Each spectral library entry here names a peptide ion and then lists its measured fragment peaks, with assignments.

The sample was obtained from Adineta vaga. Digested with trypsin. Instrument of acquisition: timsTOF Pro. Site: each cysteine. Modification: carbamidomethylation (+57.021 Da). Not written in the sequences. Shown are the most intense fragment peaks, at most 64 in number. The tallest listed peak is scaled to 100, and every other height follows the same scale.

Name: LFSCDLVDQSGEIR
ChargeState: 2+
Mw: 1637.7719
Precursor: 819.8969
peak_list:
  - mz: 233.164
    intensity: 6
    label: "a2+"
  - mz: 261.160
    intensity: 8
    label: "b2+"
  - mz: 288.204
    intensity: 6
    label: "y2+"
  - mz: 348.193
    intensity: 4
    label: "b3+"
  - mz: 363.098
    intensity: 17
    label: "internal-SCD"
  - mz: 389.149
    intensity: 5
    label: "internal-CDL"
  - mz: 447.701
    intensity: 4
  - mz: 458.172
    intensity: 4
  - mz: 474.234
    intensity: 7
  - mz: 474.268
    intensity: 7
    label: "y4+"
  - mz: 476.181
    intensity: 5
    label: "internal-SCDL"
  - mz: 510.167
    intensity: 5
    label: "internal-FSCD"
  - mz: 510.256
    intensity: 9
  - mz: 561.302
    intensity: 26
    label: "y5+"
  - mz: 568.262
    intensity: 14
  - mz: 568.763
    intensity: 14
  - mz: 569.273
    intensity: 5
  - mz: 575.253
    intensity: 8
  - mz: 581.300
    intensity: 5
  - mz: 611.797
    intensity: 5
  - mz: 617.798
    intensity: 9
  - mz: 623.250
    intensity: 25
    label: "b5+"
  - mz: 646.302
    intensity: 11
    label: "y11++"
  - mz: 661.326
    intensity: 11
  - mz: 681.315
    intensity: 5
    label: "y12-NH3++"
  - mz: 689.359
    intensity: 28
    label: "y6+"
  - mz: 689.824
    intensity: 10
    label: "y12++"
  - mz: 690.346
    intensity: 27
  - mz: 691.335
    intensity: 7
  - mz: 691.367
    intensity: 5
  - mz: 708.343
    intensity: 14
    label: "a6+"
  - mz: 718.323
    intensity: 7
    label: "b6-H2O+"
  - mz: 719.317
    intensity: 6
  - mz: 736.334
    intensity: 14
    label: "b6+"
  - mz: 762.353
    intensity: 14
  - mz: 763.360
    intensity: 18
    label: "y13++"
  - mz: 786.375
    intensity: 5
    label: "y7-H2O+"
  - mz: 804.384
    intensity: 100
    label: "y7+"
  - mz: 807.406
    intensity: 10
    label: "a7+"
  - mz: 810.403
    intensity: 14
  - mz: 810.890
    intensity: 17
    label: "precursor-H2O++"
  - mz: 813.728
    intensity: 12
  - mz: 814.055
    intensity: 20
  - mz: 814.386
    intensity: 12
  - mz: 814.721
    intensity: 5
  - mz: 817.389
    intensity: 5
    label: "b7-H2O+"
  - mz: 835.399
    intensity: 10
    label: "b7+"
  - mz: 865.402
    intensity: 4
  - mz: 893.393
    intensity: 11
  - mz: 903.455
    intensity: 55
    label: "y8+"
  - mz: 924.943
    intensity: 5
  - mz: 938.942
    intensity: 7
  - mz: 947.463
    intensity: 11
  - mz: 974.464
    intensity: 7
  - mz: 1016.543
    intensity: 21
    label: "y9+"
  - mz: 1048.503
    intensity: 5
  - mz: 1075.518
    intensity: 5
  - mz: 1112.020
    intensity: 9
  - mz: 1131.567
    intensity: 19
    label: "y10+"
  - mz: 1135.522
    intensity: 6
  - mz: 1165.532
    intensity: 5
    label: "b10+"
  - mz: 1222.590
    intensity: 6
  - mz: 1291.599
    intensity: 9
    label: "y11+"
  - mz: 1378.626
    intensity: 20
    label: "y12+"
Assignment confidence: very strong, 99%